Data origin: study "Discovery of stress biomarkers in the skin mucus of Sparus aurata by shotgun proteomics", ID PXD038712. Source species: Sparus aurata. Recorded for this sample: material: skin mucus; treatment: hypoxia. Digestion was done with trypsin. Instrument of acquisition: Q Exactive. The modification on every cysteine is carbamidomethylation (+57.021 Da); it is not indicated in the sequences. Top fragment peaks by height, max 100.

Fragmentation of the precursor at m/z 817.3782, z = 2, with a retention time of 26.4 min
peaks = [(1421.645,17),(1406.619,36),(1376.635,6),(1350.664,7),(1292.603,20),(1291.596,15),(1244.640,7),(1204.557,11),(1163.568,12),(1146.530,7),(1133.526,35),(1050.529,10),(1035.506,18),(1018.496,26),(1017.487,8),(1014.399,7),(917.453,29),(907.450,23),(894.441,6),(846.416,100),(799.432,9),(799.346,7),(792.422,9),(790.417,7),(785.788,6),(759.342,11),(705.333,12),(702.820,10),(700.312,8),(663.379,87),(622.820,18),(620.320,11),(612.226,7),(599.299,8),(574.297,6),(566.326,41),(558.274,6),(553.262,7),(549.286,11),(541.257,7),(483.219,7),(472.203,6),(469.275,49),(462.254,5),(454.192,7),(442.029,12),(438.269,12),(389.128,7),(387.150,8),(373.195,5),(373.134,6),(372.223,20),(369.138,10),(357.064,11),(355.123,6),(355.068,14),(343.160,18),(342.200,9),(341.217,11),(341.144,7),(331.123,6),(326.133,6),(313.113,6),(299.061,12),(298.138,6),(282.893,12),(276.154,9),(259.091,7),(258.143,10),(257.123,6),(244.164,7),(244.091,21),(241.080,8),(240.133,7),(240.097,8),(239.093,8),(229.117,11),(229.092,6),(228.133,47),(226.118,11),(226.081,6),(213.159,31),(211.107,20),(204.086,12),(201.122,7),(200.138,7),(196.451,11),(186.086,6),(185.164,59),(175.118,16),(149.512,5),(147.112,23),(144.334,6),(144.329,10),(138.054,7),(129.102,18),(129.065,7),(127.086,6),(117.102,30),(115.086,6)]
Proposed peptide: VQDSADTAPEASSVEK, almost certain, 99%
Mods: none
Monoisotopic mass: 1632.7479 Da
Precursor mass error: -3.7 ppm
Cleavages seen: 12 of 15
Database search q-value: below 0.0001
Precursor neutral mass: 1632.742 Da
Labelled peaks:
- y1-H2O, 129.102
- y1, 147.112
- a2, 200.138
- b2-NH3, 211.107
- b2, 228.133
- y2-H2O, 258.143
- y2, 276.154
- int APE, 298.138
- int QDS-H2O, 313.113
- b3-NH3, 326.133
- int QDS, 331.123
- b3, 343.160
- int DSAD, 389.128
- y4, 462.254
- int PEASS, 472.203
- b5-H2O, 483.219
- y5, 549.286
- y6, 620.320
- y8, 846.416
- y9, 917.453
- y10, 1018.496
- y11, 1133.526
- y12, 1204.557
- y13, 1291.596
- y13 M+1, 1292.603
- y14, 1406.619